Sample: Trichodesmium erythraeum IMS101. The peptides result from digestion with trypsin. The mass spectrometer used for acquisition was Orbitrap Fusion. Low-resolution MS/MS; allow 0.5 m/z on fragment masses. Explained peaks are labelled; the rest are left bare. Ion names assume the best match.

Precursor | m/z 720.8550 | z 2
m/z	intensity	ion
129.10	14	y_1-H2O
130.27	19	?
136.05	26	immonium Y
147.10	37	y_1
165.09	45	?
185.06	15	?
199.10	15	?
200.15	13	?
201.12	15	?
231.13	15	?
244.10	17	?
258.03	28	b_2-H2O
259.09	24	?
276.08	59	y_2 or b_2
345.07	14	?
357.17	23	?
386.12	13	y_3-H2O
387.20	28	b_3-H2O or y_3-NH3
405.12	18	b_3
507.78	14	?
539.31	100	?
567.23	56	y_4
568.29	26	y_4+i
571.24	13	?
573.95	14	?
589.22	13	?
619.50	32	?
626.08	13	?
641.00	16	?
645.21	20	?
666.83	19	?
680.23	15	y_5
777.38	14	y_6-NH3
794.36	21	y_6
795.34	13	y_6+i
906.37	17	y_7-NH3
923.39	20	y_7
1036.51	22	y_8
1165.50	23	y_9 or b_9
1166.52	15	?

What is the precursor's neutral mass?
1439.695 Da. Working: subtract the proton mass 1.00728 from the m/z, then multiply by 2.

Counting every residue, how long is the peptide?
Residues: 11.

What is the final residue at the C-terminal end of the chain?
Lysine [K].

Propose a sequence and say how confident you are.
- FQELENIYQEK - 0.99

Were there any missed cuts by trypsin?
Zero missed sites.